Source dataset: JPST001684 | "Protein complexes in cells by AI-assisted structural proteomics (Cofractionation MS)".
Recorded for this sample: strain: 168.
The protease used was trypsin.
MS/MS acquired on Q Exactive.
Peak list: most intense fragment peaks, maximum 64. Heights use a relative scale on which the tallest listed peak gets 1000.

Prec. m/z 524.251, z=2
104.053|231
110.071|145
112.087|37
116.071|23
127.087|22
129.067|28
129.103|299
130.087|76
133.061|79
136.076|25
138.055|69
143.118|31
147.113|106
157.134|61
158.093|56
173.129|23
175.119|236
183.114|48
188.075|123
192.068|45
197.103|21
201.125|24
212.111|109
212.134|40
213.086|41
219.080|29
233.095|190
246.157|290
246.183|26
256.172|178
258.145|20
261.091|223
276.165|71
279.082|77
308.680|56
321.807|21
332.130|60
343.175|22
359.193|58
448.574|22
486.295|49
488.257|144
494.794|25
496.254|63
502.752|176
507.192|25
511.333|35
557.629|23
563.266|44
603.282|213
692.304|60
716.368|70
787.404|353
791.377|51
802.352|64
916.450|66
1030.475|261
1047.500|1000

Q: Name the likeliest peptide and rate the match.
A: MEAIDQNAR, highly likely, 90%

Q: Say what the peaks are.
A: [(104.053, "imm M"), (112.087, "imm R-NH3"), (158.093, "y1-NH3"), (175.119, "y1"), (233.095, "a2"), (246.157, "y2"), (261.091, "b2"), (332.130, "b3"), (343.175, "y3-NH3"), (488.257, "y4"), (603.282, "y5"), (716.368, "y6"), (787.404, "y7"), (802.352, "b7"), (916.450, "y8")]

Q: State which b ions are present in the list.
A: b2, b3 and b7.

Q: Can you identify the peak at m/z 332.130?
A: Ion b3 is the peak at m/z 332.130: the first 3 residues (MEA), charge 1+.

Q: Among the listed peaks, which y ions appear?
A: y1, y2, y4, y5, y6, y7 and y8.

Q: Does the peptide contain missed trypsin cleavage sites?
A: Count: 0.